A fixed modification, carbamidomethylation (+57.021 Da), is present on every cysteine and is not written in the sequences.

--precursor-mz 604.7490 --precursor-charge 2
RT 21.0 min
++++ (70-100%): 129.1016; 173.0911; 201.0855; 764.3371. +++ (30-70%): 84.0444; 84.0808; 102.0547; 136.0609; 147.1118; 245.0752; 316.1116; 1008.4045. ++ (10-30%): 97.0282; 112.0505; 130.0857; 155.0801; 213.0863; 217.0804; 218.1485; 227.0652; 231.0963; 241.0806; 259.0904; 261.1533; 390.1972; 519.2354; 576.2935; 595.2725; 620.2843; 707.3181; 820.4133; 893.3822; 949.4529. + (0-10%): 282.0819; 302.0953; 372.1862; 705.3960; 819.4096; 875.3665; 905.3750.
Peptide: AEDEGSTEEGGK
Match confidence: very strong
Mods: none
Explained intensity: 78%
Backbone bonds with an ion: 9 of 11
Protein match: Transcription elongation factor A like 5 (Tceal5, M0RDJ7)
Location: 53-64
Organism: Rattus norvegicus
Order not shown by the fragments: A1-E2
Ion assignments:
Imm-E-H2O	84.04
Imm-K-NH3	84.08
Imm-E	102.05
y1-H2O+	129.10
y1-NH3+	130.09
y1+	147.11
a2+	173.09
b2+	201.09
int TE-H2O	213.09
int ED-CO	217.08
int ED-H2O	227.07
int TE	231.10
int EE-H2O	241.08
int ED	245.08
int EE	259.09
y3+	261.15
int DEG	302.10
b3+	316.11
y4-H2O+	372.19
y4+	390.20
y5+	519.24
y6+	620.28
y7+	707.32
y8+	764.34
y9-H2O+	875.37
y9+	893.38
y10+	1008.40

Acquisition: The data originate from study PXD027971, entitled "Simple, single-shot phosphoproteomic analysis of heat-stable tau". The study covers Macaca mulatta and Rattus norvegicus. Protein digestion was performed with trypsin. MS used: Q Exactive.